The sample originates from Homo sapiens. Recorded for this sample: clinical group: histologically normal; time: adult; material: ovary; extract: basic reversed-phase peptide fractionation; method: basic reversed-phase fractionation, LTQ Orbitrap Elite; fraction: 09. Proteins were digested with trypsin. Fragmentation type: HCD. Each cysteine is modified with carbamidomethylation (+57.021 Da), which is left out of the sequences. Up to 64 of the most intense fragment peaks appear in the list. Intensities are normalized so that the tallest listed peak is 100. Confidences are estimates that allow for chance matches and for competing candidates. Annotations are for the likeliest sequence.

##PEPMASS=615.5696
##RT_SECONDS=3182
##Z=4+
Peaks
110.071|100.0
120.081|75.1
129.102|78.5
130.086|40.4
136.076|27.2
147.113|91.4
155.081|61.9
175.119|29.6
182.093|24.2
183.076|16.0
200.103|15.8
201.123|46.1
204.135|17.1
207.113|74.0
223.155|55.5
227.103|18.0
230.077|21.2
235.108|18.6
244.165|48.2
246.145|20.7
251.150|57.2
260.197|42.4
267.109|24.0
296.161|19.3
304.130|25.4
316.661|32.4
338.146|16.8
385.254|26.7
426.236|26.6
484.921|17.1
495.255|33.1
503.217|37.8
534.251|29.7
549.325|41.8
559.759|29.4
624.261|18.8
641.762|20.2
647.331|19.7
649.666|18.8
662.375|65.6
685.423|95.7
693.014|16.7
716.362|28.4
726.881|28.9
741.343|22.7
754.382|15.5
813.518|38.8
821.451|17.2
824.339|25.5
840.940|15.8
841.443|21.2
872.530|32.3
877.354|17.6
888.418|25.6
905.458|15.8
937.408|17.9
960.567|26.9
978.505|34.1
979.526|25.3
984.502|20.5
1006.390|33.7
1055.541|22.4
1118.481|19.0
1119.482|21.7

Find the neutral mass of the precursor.
The value is 2458.249 Da, the product of (m/z − 1.00728) and 4.

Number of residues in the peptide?
21 residues long.

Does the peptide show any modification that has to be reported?
No, none to report.

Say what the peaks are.
110.071: H immonium
120.081: F immonium
129.102: y1-H2O
130.086: y1-NH3
147.113: y1
182.093: b2-H2O
183.076: b2-NH3
200.103: b2
227.103: int. PE
260.197: y2
267.109: int. EH
296.161: b3-NH3
316.661: b6-H2O++
338.146: int. AEH
426.236: int. PSQL
495.255: b5-H2O
503.217: b9-H2O++
549.325: y9++
559.759: b10-H2O++
649.666: y16+++
662.375: y11++
685.423: y6
716.362: y18+++
741.343: b13-H2O++
813.518: y7
840.940: y14++
841.443: y14++ 13C
1119.482: b10-NH3

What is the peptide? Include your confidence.
QALAEHEDELPEHFKPSQLIK (prob. 99%)